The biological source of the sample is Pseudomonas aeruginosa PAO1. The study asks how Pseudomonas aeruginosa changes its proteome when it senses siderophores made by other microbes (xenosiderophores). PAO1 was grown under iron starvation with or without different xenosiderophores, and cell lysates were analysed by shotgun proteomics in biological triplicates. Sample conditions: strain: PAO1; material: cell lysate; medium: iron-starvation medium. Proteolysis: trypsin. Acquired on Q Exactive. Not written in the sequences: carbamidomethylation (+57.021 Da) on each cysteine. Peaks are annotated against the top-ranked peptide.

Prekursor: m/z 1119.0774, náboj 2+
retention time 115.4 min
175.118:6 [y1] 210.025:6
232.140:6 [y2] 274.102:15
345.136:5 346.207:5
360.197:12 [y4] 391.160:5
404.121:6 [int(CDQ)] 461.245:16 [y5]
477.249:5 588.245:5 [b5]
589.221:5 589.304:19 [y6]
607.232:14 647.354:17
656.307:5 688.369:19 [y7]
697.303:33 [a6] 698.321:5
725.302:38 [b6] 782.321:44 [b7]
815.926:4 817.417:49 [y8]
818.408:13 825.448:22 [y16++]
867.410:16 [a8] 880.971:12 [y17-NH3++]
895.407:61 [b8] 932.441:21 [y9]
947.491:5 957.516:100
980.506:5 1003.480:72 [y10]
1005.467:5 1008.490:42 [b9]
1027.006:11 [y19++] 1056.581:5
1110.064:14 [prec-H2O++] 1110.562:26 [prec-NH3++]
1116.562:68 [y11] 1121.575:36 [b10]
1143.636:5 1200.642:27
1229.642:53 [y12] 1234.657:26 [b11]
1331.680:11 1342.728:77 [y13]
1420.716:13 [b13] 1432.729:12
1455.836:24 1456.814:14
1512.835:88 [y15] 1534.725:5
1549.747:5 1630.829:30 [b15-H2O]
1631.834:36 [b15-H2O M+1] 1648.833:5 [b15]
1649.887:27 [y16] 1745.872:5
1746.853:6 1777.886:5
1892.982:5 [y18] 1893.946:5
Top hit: ALCDQHGILLIADEVQTGAGR, 90%
PTMs: only the fixed ones | Chemical formula: C94H157N29O32S | Precursor error: +5.9 ppm | Intensity explained: 74% | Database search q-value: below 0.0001 | Source protein: 5-aminovalerate aminotransferase DavT (davT, Q9I6M4) | Protein positions: 228-248 | Protein's organism: Pseudomonas aeruginosa | Neutral mass: 2236.140 Da